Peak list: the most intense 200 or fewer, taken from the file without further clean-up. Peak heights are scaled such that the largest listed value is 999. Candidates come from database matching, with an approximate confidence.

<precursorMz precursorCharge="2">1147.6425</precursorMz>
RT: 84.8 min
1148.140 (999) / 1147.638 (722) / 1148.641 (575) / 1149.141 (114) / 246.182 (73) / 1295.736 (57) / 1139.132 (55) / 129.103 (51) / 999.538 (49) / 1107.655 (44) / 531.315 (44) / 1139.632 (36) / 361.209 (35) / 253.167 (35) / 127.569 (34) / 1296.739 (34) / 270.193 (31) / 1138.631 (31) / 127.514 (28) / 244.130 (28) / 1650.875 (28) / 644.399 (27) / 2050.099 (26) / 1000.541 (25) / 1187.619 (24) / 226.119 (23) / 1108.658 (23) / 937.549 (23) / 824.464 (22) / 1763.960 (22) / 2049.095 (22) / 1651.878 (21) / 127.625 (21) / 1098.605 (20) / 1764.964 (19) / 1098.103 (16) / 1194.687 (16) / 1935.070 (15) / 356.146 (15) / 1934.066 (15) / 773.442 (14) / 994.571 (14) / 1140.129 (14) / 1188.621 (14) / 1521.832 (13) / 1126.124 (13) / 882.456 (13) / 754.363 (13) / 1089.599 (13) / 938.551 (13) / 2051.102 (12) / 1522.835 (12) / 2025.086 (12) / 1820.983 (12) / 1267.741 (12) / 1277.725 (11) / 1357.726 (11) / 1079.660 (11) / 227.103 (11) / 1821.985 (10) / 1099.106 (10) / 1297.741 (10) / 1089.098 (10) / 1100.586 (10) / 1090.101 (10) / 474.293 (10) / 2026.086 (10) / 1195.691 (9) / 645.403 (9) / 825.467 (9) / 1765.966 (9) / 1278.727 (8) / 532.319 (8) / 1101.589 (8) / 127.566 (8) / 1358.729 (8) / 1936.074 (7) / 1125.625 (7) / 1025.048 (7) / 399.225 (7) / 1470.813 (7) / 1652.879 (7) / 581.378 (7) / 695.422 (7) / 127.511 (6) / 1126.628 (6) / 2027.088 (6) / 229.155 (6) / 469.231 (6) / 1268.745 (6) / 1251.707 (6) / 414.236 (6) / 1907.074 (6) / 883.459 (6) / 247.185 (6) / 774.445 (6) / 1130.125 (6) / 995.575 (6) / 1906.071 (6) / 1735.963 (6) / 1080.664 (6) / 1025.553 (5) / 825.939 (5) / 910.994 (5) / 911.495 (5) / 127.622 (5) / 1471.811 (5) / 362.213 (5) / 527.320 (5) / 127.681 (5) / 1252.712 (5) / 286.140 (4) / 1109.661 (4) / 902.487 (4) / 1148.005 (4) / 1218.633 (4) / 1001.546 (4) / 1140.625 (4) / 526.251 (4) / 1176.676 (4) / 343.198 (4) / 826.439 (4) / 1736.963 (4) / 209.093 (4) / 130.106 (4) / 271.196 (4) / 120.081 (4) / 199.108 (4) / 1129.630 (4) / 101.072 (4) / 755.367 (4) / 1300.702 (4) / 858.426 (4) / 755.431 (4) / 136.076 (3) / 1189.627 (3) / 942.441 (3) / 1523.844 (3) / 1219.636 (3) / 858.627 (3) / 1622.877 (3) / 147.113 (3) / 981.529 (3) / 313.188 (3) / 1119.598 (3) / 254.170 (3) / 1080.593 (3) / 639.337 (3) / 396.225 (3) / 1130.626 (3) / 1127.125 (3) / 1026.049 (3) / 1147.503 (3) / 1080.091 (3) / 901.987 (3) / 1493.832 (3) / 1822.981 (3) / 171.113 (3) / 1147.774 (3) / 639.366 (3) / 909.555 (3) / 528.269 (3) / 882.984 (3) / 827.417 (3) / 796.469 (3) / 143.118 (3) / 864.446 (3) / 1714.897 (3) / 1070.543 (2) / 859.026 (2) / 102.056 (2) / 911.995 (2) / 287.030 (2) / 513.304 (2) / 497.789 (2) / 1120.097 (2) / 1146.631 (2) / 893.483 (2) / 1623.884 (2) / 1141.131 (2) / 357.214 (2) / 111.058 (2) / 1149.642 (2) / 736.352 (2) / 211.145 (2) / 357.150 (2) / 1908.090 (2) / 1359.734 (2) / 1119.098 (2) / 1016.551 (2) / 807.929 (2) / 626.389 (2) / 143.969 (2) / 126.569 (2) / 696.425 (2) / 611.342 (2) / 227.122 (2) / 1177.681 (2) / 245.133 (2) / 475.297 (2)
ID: LRPTLNELGISTPEELGLDKV (confidence 0.99)
Formula: C101H172N26O34 | Calculated mass: 2293.2529 Da | Precursor mass error: +7.6 ppm | Intensity explained: 90% | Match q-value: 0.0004 | From protein: Cytochrome c oxidase subunit 5A, mitochondrial (Cox5a, P12787) | Observed mass: 2293.270 Da | Order not shown by the fragments: L1-R2, P3-L5
What each peak is:
mz,ion
246.182,y_2
361.209,y_3
474.293,y_4
531.315,y_5
644.399,y_6
773.442,y_7
902.487,y_8
999.538,y_9
1100.586,y_10
1187.619,y_11
1300.702,y_12
1357.726,y_13
1470.813,y_14
2025.086,y_19
270.193,b_2
581.378,b_5
695.422,b_6
824.464,b_7
937.549,b_8
994.571,b_9
1107.655,b_10
1194.687,b_11
1295.736,b_12
1521.832,b_14
1650.875,b_15
825.939,b_15^2+
1763.960,b_16
1820.983,b_17
910.994,b_17^2+
1934.066,b_18
2049.095,b_19
1025.048,b_19^2+
1089.098,b_20^2+
229.155,y_2-NH3
343.198,y_3-H2O
513.304,y_5-H2O
626.389,y_6-H2O
755.431,y_7-H2O
981.529,y_9-H2O
253.167,b_2-NH3
1176.676,b_11-H2O
1277.725,b_12-H2O
639.366,b_12-H2O^2+
901.987,b_17-H2O^2+
1080.091,b_20-H2O^2+
796.469,a_7
909.555,a_8
1079.660,a_10
1267.741,a_12
1493.832,a_14
1622.877,a_15
1735.963,a_16
1906.071,a_18
1138.631,precursor-H2O^2+
1139.132,precursor-NH3^2+
1147.638,precursor^2+
143.118,int LG-CO
171.113,int LG
199.108,int PT
209.093,int PE-H2O
227.103,int PE
244.130,int DK
286.140,int STP
356.146,int PEE
357.214,int LDK
399.225,int ISTP
414.236,int GLDK
469.231,int PEEL
526.251,int PEELG
639.337,int PEELGL
102.056,imm(E)
245.133,int DK isotope
247.185,y_2 isotope
254.170,b_2-NH3 isotope
271.196,b_2 isotope
357.150,int PEE isotope
362.213,y_3 isotope
475.297,y_4 isotope
532.319,y_5 isotope
645.403,y_6 isotope
696.425,b_6 isotope
774.445,y_7 isotope
825.467,b_7 isotope
826.439,b_15^2+ isotope
911.495,b_17^2+ isotope
911.995,b_17^2+ 2nd isotope
938.551,b_8 isotope
995.575,b_9 isotope
1000.541,y_9 isotope
1001.546,y_9 2nd isotope
1025.553,b_19^2+ isotope
1026.049,b_19^2+ 2nd isotope
1080.593,b_20-H2O^2+ isotope
1080.664,a_10 isotope
1089.599,b_20^2+ isotope
1090.101,b_20^2+ 2nd isotope
1101.589,y_10 isotope
1108.658,b_10 isotope
1109.661,b_10 2nd isotope
1139.632,precursor-NH3^2+ isotope
1140.129,precursor-NH3^2+ 2nd isotope
1140.625,precursor-NH3^2+ 3rd isotope
1148.140,precursor^2+ isotope
1148.641,precursor^2+ 2nd isotope
1149.141,precursor^2+ 3rd isotope
1177.681,b_11-H2O isotope
1188.621,y_11 isotope
1189.627,y_11 2nd isotope
1195.691,b_11 isotope
1268.745,a_12 isotope
1278.727,b_12-H2O isotope
1296.739,b_12 isotope
1297.741,b_12 2nd isotope
1358.729,y_13 isotope
1359.734,y_13 2nd isotope
1471.811,y_14 isotope
1522.835,b_14 isotope
1523.844,b_14 2nd isotope
1623.884,a_15 isotope
1651.878,b_15 isotope
1652.879,b_15 2nd isotope
1736.963,a_16 isotope
1764.964,b_16 isotope
1765.966,b_16 2nd isotope
1821.985,b_17 isotope
1822.981,b_17 2nd isotope
1907.074,a_18 isotope
1908.090,a_18 2nd isotope
1935.070,b_18 isotope
1936.074,b_18 2nd isotope
2026.086,y_19 isotope
2027.088,y_19 2nd isotope
2050.099,b_19 isotope
2051.102,b_19 2nd isotope

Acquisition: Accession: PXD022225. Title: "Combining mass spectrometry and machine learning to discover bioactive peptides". The sample is from Mus musculus. The sample: material: brain; strain: C57BL/KS; genotype: Lepr db/+; health: lean control; time: age 15 weeks. The peptides went into the measurement without being digested by a protease. The technique used to fragment the peptides was HCD.